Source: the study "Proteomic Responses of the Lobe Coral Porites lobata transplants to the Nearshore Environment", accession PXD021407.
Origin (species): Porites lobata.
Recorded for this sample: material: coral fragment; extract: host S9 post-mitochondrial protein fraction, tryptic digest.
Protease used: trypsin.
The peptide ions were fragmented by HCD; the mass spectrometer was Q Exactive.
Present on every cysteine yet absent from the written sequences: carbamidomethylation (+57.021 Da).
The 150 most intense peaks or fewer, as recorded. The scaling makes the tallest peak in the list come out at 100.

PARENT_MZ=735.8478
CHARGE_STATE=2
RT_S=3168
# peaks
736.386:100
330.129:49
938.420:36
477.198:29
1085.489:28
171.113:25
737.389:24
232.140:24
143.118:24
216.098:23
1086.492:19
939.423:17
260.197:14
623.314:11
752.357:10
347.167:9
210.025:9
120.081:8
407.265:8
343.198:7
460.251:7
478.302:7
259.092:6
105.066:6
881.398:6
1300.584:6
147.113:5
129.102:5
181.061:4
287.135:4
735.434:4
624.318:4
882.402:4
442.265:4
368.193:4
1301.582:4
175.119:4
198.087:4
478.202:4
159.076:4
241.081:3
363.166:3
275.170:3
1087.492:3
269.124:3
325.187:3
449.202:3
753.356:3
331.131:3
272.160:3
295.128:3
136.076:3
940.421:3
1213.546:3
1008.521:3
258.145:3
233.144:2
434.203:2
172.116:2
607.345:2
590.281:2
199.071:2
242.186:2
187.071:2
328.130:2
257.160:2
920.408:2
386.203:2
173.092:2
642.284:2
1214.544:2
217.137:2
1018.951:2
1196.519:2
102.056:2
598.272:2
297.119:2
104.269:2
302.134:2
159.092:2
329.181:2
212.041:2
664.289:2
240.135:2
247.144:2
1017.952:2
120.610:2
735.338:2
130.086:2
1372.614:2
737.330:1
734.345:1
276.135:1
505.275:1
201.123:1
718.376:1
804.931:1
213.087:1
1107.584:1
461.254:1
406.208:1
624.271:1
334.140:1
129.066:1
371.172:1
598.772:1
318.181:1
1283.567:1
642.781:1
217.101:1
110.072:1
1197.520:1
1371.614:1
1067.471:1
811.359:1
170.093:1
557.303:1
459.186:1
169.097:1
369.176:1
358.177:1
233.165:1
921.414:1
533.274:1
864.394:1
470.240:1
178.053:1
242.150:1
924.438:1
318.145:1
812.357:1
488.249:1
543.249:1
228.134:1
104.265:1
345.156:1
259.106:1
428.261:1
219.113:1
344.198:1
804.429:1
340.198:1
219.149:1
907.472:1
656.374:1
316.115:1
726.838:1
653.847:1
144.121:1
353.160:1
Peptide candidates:
* VASQFGEEYLDGR | very strong, 99%
Mods: none
Precursor mass error: +1.6 ppm
Intensity explained: 49%
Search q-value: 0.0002
Protein match: Uncharacterized protein (PLOB_00006038, A0ABN8QKV0)
Residues: 454-466
Organism: Porites lobata
Order taken from the database: none
Fragment ions: [(102.056, "immonium E"), (120.081, "immonium F"), (136.076, "immonium Y"), (143.118, "a(2)"), (144.121, "a(2) isotope"), (159.076, "int AS"), (171.113, "b(2)"), (172.116, "b(2) isotope"), (175.119, "y(1)"), (187.071, "int GE"), (198.087, "int SQ-H2O"), (216.098, "int SQ"), (217.101, "int SQ isotope"), (232.140, "y(2)"), (233.144, "y(2) isotope"), (240.135, "b(3)-H2O"), (241.081, "int EE-H2O"), (258.145, "b(3)"), (259.092, "int EE"), (269.124, "int ASQ-H2O"), (276.135, "int QF"), (287.135, "int ASQ"), (316.115, "int GEE"), (334.140, "int FGE"), (345.156, "int SQF-H2O"), (347.167, "y(3)"), (363.166, "int SQF"), (368.193, "b(4)-H2O"), (369.176, "b(4)-NH3"), (386.203, "b(4)"), (434.203, "int ASQF"), (449.202, "int YLDG"), (460.251, "y(4)"), (461.254, "y(4) isotope"), (505.275, "a(5)"), (533.274, "b(5)"), (543.249, "y(9)²⁺"), (598.272, "y(10)-H2O²⁺"), (598.772, "y(10)-H2O²⁺ isotope"), (623.314, "y(5)"), (624.318, "y(5) isotope"), (642.284, "y(11)-NH3²⁺"), (642.781, "y(11)-NH3²⁺ isotope"), (726.838, "precursor-H2O²⁺"), (752.357, "y(6)"), (753.356, "y(6) isotope"), (881.398, "y(7)"), (882.402, "y(7) isotope"), (920.408, "y(8)-H2O"), (921.414, "y(8)-H2O isotope"), (938.420, "y(8)"), (939.423, "y(8) isotope"), (940.421, "y(8) 2nd isotope"), (1067.471, "y(9)-H2O"), (1085.489, "y(9)"), (1086.492, "y(9) isotope"), (1087.492, "y(9) 2nd isotope"), (1196.519, "y(10)-NH3"), (1197.520, "y(10)-NH3 isotope"), (1213.546, "y(10)"), (1214.544, "y(10) isotope"), (1300.584, "y(11)"), (1301.582, "y(11) isotope"), (1371.614, "y(12)")]
Likely interfering peptide: ETNMALFGSDTER (2+), giving y(6) 664.289, y(7) 811.359, b(8) 864.394, y(8) 924.438